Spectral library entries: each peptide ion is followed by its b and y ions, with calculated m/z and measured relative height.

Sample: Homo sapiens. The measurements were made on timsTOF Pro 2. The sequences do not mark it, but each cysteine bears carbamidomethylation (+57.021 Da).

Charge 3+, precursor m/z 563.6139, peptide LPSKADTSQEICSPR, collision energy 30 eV
272.172 62 y2
359.204 100 y3
497.308 38 b5
519.234 67 y4
632.285 88 y11++
632.318 64 y5
761.361 66 y6
788.375 61 y14++
800.415 98 b8
889.420 34 y7
976.452 70 y8
1057.516 31 b10
1263.563 16 y11

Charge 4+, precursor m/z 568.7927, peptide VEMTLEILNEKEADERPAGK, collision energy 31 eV
229.118 59 b2
329.188 67 y6++
360.159 15 b3
372.224 87 y4
486.741 53 y9++
528.325 53 y5
550.788 95 y10++
615.310 31 y11++
657.368 100 y6
672.331 68 y12++
728.873 54 y13++
772.395 27 y7
785.415 17 y14++
843.432 54 y8
849.936 31 y15++
906.479 14 y16++
957.002 65 y17++
972.474 15 y9
1100.569 56 y10
1229.612 37 y11
1343.655 41 y12
1456.739 28 y13

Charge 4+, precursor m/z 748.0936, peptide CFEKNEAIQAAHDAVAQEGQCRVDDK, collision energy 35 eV
262.140 55 y2
476.235 72 y4
496.729 36 b8++
560.758 14 b9++
596.277 82 b10++
700.325 56 b12++
757.838 42 b13++
793.357 100 b14++
842.891 15 b15++
879.367 55 b7
920.425 18 y7
935.429 92 y17++
942.439 77 b17++
977.447 56 y8
992.451 33 b8
1120.509 15 b9

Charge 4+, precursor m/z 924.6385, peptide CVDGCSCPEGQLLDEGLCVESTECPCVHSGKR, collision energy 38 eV
260.106 40 b2
360.235 35 y3
375.133 13 b3
432.155 41 b4
470.743 32 y8++
550.758 21 y9++
584.326 56 y5
592.185 9 b5
615.279 39 y10++
679.217 9 b6
709.319 30 y12++
773.840 13 y13++
839.248 54 b7
903.390 39 y15++
940.478 9 y8
988.443 100 y17++
1052.964 26 y18++
1065.343 62 b9
1100.509 10 y9
1110.478 51 y19++
1167.020 23 y20++
1223.562 50 y21++
1229.551 10 y10
1250.423 21 b11
1287.591 30 y22++
1316.102 21 y23++
1363.508 20 b12
1417.631 9 y12
1429.149 40 y25++
1476.592 9 b13

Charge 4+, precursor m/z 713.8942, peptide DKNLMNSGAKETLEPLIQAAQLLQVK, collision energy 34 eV
471.256 40 b4
487.324 12 y4
594.788 66 b11++
600.408 15 y5
701.853 26 b13++
766.375 100 b14++
870.541 27 y8
871.443 14 b16++
927.985 36 b17++
998.599 15 y9
1402.699 65 b13

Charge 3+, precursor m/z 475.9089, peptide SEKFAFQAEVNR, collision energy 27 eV
355.679 100 b6++
388.230 92 y3
492.245 47 b4
517.273 34 y4
563.282 35 b5
588.310 90 y5
605.322 40 y10++
710.351 79 b6
934.474 35 y8
1038.489 58 b9

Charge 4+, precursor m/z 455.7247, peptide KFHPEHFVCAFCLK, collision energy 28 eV
260.197 99 y2
388.696 62 b6++
413.230 58 b3
420.228 99 y3
449.220 44 y7++
462.230 29 b7++
511.764 50 b8++
567.296 80 y4
591.779 32 b9++
638.333 79 y5
639.325 58 b5
704.331 100 y11++
776.384 31 b6
798.364 69 y6
1022.521 54 b8
1182.551 29 b9

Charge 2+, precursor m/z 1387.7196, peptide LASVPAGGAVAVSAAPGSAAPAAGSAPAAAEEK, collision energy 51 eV
476.235 75 y4
547.272 47 y5
715.362 57 y7
786.399 49 y8
823.467 20 b10
930.453 20 y10
993.573 53 b12
1151.642 22 b14
1169.580 20 y13
1222.679 94 b15
1240.617 73 y14
1552.760 100 y18
1605.859 63 b20

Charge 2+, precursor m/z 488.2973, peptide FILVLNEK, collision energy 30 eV
261.160 58 b2
390.198 31 y3
503.282 100 y4
602.351 97 y5
715.435 52 y6
828.519 79 y7

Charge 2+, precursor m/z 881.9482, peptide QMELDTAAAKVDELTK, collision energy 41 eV
248.160 47 y2
260.106 8 b2
389.149 100 b3
490.287 21 y4
605.314 22 y5
617.260 52 b5
704.383 19 y6
718.308 9 b6
832.477 39 y7
860.382 23 b8
903.515 18 y8
974.552 49 y9
1045.589 27 y10
1146.636 18 y11
1158.582 20 b11
1261.663 29 y12
1374.747 48 y13
1402.652 18 b13
1503.790 8 y14
1515.736 19 b14

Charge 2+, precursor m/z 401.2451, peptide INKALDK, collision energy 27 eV
262.140 8 y2
356.229 44 b3
375.224 52 y3
427.266 63 b4
446.261 64 y4
574.356 90 y5
655.377 44 b6
688.399 100 y6

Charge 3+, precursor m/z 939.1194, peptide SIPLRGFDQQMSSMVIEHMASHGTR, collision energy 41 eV
333.188 36 y3
448.711 83 y8++
557.279 51 y5
569.775 22 y10++
886.478 69 b8
896.416 100 y8
1138.542 88 y10
1360.668 63 b12